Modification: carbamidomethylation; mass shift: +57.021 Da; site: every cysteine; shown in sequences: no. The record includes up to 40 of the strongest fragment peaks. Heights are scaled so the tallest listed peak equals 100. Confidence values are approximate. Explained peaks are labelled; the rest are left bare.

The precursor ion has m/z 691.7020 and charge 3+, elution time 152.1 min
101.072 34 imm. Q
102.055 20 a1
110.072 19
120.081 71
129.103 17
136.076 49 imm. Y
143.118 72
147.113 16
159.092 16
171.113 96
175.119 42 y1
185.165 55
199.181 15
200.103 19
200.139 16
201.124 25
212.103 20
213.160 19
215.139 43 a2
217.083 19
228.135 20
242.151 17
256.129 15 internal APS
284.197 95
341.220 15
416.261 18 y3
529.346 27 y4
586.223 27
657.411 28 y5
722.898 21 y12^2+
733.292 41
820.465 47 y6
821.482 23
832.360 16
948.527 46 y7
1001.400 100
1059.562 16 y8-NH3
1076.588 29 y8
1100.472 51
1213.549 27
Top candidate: ELSEVAPSALQQYQLQLR [0.90]
Modified residues: none; Formula: C91H149N25O30; Share of listed intensity explained: 32%; Bond coverage: 8 of 17; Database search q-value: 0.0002; Protein match: TATA-box binding protein associated factor, RNA polymerase I subunit C (TAF1C, A0A8V0XY31); Measured neutral mass: 2072.084 Da; Residues whose order the peaks leave open: E1-A6, P7-L10, Q16-L17

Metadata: Sample details: organism: Gallus gallus; fraction: high-pH fraction 7. The peptides result from digestion with trypsin. Data were collected with HCD fragmentation on Q Exactive.